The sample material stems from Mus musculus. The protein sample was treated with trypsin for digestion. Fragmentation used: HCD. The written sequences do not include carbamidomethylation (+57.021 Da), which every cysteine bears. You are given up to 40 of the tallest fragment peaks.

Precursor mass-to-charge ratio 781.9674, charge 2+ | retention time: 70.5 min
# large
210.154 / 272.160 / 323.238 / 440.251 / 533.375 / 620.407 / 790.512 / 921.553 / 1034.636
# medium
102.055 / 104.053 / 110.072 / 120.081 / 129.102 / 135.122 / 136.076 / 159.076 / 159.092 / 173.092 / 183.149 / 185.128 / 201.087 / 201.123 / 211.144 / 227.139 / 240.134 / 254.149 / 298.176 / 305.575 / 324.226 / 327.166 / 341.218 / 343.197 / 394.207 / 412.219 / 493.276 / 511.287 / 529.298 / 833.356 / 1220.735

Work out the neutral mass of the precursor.
Applying (m/z − 1.00728) × 2 yields 1561.920 Da.

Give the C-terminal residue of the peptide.
Residue: lysine (K).

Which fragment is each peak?
210.154 y2 +GK[Label:13C(6)]; 323.238 y3 +L; 533.375 y5 +PI; 620.407 y6 +S; 790.512 y8 +GL; 921.553 y9 +M; 1034.636 y10 +I; 1220.735 y12 +SV; 159.076 b2 +SA; 272.160 b3 +L; 343.197 b4 +A; 529.298 b6 +SV; 135.122 y1-H2O; 254.149 b3-H2O; 412.219 b5-H2O; 511.287 b6-H2O; 183.149 int PI-CO; 185.128 int AL; 201.123 int LS; 211.144 int PI; 298.176 int LSP; 324.226 int PIL; 104.053 Imm-M

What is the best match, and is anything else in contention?
SALASVIMGLSPILGK[Label:13C(6)] (almost certain, 99%)

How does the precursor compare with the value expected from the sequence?
Theoretical m/z = 781.9677, thus error = -0.4 ppm.

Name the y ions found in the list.
y2, y3, y5, y6, y8, y9, y10 and y12.